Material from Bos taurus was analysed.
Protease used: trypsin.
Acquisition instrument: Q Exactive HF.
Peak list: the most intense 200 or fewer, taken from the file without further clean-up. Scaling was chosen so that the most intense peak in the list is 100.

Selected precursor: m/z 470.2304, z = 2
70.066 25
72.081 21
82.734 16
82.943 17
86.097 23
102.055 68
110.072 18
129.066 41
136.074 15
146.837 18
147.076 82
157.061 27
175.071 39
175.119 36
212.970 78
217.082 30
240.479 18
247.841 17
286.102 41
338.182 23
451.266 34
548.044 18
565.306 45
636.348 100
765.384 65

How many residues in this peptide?
8 residues.

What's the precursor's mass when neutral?
Evaluating 2 × (m/z − 1.00728) gives 938.446 Da.

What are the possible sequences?
SSEANLYR 99%

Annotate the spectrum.
immonium L/I at 86.097 | immonium E at 102.055 | immonium Y at 136.074 | a2 at 147.076 | b2-H2O at 157.061 | b2 at 175.071 | y1 at 175.119 | internal SE at 217.082 | b3-H2O at 286.102 | y2 at 338.182 | y3 at 451.266 | y4 at 565.306 | y5 at 636.348 | y6 at 765.384